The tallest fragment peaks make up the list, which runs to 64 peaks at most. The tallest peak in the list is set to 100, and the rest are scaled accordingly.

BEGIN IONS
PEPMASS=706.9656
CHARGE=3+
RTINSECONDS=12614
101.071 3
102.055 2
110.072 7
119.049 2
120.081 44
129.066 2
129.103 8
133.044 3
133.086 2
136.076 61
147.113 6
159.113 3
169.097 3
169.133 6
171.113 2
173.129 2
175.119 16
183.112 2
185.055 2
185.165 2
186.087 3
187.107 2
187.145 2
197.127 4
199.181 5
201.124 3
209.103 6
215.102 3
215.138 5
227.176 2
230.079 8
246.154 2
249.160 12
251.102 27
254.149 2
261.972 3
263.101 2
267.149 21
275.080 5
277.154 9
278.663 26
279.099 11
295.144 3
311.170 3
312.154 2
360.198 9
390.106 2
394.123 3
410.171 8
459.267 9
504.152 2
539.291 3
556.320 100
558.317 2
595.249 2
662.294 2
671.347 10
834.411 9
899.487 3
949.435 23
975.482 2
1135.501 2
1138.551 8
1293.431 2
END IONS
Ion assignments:
y1 175.119
y2 246.154
y3 360.198
y4 459.267
y5 556.320
y5^2 278.663
y6 671.347
y7 834.411
y8 949.435
b2 295.144
b3 410.171
b5 595.249
y5-NH3 539.291
a2 267.149
int(SV-CO) 159.113
int(SV-H2O) 169.097
int(PV-CO) 169.133
int(AN) 186.087
int(SV) 187.107
int(PV) 197.127
int(VD) 215.102
int(ND) 230.079
int(DY-CO) 251.102
int(FD) 263.101
int(NC[Carbamidomethyl]) 275.080
int(DY) 279.099
int(PVN) 311.170
int(DPV) 312.154
int(C[Carbamidomethyl]ND) 390.106
int(DYD) 394.123
int(NC[Carbamidomethyl]ND) 504.152
imm(F) 120.081
imm(C(cam)) 133.044
imm(Y) 136.076
Possible peptides:
1. FFDANC[Carbamidomethyl]NDSVDYDPVNAR - high, 99%
Calculated mass: 2117.8749 Da
Precursor mass error: +0.0 ppm
Explained intensity: 79%
Bond coverage: 11 of 17

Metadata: The sample comes from Trichoplax sp. H2. Conditions of this sample: material: whole animals. The digestion used trypsin. The spectra come from Q Exactive, and fragmentation was by HCD.